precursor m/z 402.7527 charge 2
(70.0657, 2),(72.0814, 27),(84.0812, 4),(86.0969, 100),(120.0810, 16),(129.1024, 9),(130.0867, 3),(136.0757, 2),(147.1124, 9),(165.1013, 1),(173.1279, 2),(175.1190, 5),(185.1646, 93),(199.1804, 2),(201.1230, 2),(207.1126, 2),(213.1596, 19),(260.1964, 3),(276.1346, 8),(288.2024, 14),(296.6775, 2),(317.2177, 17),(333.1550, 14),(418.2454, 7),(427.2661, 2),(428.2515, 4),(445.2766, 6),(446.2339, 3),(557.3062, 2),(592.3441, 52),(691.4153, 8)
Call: LVFQGLK, very strong, 99%
Mods: none
Molecular formula: C39H65N9O9
Calculated mass: 803.4905 Da
Error: +0.4 ppm
Share of listed intensity explained: 90%
Measured neutral mass: 803.491 Da
What each peak is: 72.0814 [V immonium], 84.0812 [K-NH3 immonium], 86.0969 [L/I immonium], 120.0810 [F immonium], 129.1024 [y1-H2O], 130.0867 [y1-NH3], 147.1124 [y1], 185.1646 [a2], 213.1596 [b2], 260.1964 [y2], 276.1346 [internal FQ], 296.6775 [y5^2], 317.2177 [y3], 333.1550 [internal FQG], 427.2661 [y4-H2O], 428.2515 [y4-NH3], 445.2766 [y4], 592.3441 [y5], 691.4153 [y6]

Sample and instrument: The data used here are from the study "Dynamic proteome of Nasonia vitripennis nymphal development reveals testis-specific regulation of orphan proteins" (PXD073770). The sample was prepared from Nasonia vitripennis. The proteins were cleaved with trypsin. The mass spectrometer used for acquisition was Q Exactive HF.